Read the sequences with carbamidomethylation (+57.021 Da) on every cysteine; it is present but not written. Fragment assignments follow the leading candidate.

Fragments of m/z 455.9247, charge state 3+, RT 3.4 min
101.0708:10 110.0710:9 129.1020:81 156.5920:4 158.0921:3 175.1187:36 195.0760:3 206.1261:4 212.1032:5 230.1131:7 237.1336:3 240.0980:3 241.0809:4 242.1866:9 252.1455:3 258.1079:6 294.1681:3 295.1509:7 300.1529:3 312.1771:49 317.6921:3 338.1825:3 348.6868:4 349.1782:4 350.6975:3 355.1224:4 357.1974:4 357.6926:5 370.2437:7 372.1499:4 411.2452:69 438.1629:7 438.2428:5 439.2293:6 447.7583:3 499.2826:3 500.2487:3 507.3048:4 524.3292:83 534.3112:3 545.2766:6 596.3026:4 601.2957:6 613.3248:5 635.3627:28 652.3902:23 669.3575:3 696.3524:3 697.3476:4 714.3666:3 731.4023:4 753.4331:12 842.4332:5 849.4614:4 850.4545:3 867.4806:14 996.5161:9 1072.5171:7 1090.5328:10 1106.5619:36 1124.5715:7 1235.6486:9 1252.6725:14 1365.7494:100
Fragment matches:
- y1 +R, 175.1187
- y2 +H, 312.1771
- y2++, 156.5920
- y3 +V, 411.2452
- y3++, 206.1261
- y4 +L, 524.3292
- y5 +Q, 652.3902
- y6 +T, 753.4331
- y7 +N, 867.4806
- y8 +E, 996.5161
- y9 +Q, 1124.5715
- y10 +K, 1252.6725
- b2 +LK, 242.1866
- b3 +Q, 370.2437
- b4 +E, 499.2826
- b5 +N, 613.3248
- b6 +T, 714.3666
- b6++, 357.6926
- b7 +Q, 842.4332
- y1-NH3, 158.0921
- y2-H2O, 294.1681
- y2-NH3, 295.1509
- y4-NH3, 507.3048
- y5-NH3, 635.3627
- y7-H2O, 849.4614
- y7-NH3, 850.4545
- y9-H2O, 1106.5619
- y10-NH3, 1235.6486
- b5-NH3, 596.3026
- b6-NH3, 697.3476
- b6-H2O++, 348.6868
- b6-NH3++, 349.1782
- prec, 1365.7494
- internal-TQ-H2O, 212.1032
- internal-TQ, 230.1131
- internal-VH, 237.1336
- internal-QE-H2O, 240.0980
- internal-QE, 258.1079
- internal-QEN, 372.1499
- immonium Q, 101.0708
- immonium H, 110.0710
Top candidate: LKQENTQLVHR - confident, 99%
Monoisotopic mass: 1364.7524 Da; Precursor mass error: -0.1 ppm; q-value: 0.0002; Observed mass: 1364.752 Da

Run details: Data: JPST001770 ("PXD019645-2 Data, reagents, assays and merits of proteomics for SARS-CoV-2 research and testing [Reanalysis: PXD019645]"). Protein digestion was performed with trypsin. Which instrument? Orbitrap Fusion Lumos.